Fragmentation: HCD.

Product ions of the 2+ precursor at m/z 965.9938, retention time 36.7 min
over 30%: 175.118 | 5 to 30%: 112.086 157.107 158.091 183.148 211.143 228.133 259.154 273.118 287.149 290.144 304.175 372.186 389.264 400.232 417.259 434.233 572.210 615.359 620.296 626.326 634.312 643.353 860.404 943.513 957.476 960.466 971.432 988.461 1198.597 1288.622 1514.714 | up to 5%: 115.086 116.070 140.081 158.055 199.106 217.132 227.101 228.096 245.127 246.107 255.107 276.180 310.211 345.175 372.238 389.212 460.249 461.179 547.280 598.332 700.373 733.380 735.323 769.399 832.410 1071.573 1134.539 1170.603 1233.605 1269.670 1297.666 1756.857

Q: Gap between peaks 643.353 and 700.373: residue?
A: A difference of 57.020 is observed; it matches glycine (G), residue mass 57.021.

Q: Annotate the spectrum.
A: {"112.086": "imm. R-NH3", "157.107": "y1-H2O", "158.091": "y1-NH3", "175.118": "y1", "183.148": "internal-LP-CO", "199.106": "internal-PE-CO", "211.143": "internal-LP", "227.101": "internal-PE", "228.096": "internal-SSA-H2O", "246.107": "internal-SSA", "273.118": "y2-NH3", "276.180": "a2", "287.149": "b2-NH3", "290.144": "y2", "304.175": "b2", "310.211": "internal-PLV", "345.175": "internal-VSSA", "372.186": "y3-NH3", "389.212": "y3", "389.264": "a3", "400.232": "b3-NH3", "417.259": "b3", "460.249": "y4", "547.280": "y5", "572.210": "internal-PEGC(cam)Q", "615.359": "a5", "626.326": "b5-NH3", "634.312": "y6", "643.353": "b5", "700.373": "b6", "733.380": "y7", "832.410": "a7", "860.404": "b7", "943.513": "y9", "957.476": "p-NH3^2", "960.466": "a8", "971.432": "b8-NH3", "988.461": "b8", "1071.573": "y10", "1170.603": "a10", "1198.597": "b10", "1269.670": "a11", "1288.622": "y12", "1297.666": "b11", "1514.714": "y14", "1756.857": "b16"}

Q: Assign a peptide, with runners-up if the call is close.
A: RFLPEGC(cam)QPLVSSAVDR (confidence 99%)

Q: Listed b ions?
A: b2, b3, b5, b6, b7, b8, b10, b11 and b16.

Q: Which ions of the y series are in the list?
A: y1, y2, y3, y4, y5, y6, y7, y9, y10, y12 and y14.

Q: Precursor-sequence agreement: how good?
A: A theoretical m/z of 965.9938 puts the error at 0.0 ppm.

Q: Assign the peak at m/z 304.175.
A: m/z 304.175 is identified as b2, representing the first 2 residues (RF), charge 1+.